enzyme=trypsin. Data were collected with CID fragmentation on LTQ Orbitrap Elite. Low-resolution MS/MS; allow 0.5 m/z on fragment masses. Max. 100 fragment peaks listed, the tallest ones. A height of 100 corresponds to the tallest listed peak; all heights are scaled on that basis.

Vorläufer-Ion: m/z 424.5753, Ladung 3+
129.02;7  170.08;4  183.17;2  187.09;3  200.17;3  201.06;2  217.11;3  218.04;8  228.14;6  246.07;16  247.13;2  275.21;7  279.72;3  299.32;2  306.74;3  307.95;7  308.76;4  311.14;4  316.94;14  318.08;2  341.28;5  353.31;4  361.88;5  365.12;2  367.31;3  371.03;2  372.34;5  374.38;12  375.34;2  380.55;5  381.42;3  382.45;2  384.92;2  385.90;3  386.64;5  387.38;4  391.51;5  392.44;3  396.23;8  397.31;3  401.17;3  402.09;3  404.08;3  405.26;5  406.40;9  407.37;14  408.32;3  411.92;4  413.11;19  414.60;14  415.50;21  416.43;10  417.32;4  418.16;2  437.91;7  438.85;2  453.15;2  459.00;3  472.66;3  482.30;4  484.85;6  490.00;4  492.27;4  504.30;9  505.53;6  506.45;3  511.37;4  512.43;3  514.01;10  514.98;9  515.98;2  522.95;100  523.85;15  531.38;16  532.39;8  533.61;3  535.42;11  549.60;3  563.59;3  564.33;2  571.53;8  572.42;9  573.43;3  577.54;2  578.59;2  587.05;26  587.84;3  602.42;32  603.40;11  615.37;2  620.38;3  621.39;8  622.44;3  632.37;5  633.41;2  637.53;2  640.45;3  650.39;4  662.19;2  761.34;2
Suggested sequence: VKGILEQYGHK - confident, 99%
Molecular formula: C58H94N16O16; Calculated mass: 1270.7034 Da; Cleavages seen: 6 of 10; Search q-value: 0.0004
Peak annotations: b(2) at 228.14, y(5)++ at 316.94, y(3) at 341.28, y(4) at 504.30, b(5) at 511.37, y(9)-H2O++ at 514.01, y(9)++ at 522.95, y(10)++ at 587.05, y(5) at 632.37, y(5) isotope at 633.41, b(6) at 640.45, y(6) at 761.34